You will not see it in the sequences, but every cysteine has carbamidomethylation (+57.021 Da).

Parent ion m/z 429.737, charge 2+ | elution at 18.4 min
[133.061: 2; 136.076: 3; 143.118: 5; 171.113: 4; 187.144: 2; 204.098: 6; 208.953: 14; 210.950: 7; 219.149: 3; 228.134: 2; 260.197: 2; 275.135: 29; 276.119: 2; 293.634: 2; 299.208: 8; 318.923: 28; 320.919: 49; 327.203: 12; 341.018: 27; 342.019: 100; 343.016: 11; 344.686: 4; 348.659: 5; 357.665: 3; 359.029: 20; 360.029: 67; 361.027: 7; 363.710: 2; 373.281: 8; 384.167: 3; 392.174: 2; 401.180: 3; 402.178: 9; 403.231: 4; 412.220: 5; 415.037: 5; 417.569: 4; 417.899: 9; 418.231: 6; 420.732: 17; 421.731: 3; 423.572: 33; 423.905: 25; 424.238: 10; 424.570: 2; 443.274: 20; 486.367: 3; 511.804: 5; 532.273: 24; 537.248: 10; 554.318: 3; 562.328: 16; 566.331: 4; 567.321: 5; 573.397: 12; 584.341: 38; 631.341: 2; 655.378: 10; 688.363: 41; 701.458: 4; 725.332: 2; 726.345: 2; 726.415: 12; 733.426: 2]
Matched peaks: 688.363 = y6, 532.273 = y4, 420.732 = p-H2O++, 327.203 = b4, 299.208 = a4, 143.118 = a2, 171.113 = b2, 403.231 = y3, 344.686 = y6++, 631.341 = y5, 228.134 = b3
Peptide call: GIGVEEVR
Est. probability: 90%
Mods: none
Formula: C36H63N11O13
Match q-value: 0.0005
Organism: Staphylococcus aureus
Observed mass: 857.459 Da
Order not fixed by the main ion series: G1-I2, E6-R8

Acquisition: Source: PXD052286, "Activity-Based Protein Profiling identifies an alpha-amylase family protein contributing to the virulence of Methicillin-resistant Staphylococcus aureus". Sample source (organism): Staphylococcus aureus. Experimental condition: strain: USA300 JE2; material: cells; medium: tryptic soy agar with 100 mM MgCl2; time: 24 h growth; extract: streptavidin enrichment of probe-labelled proteins. The peptides result from digestion with trypsin. Spectra were recorded on LTQ Orbitrap using CID fragmentation.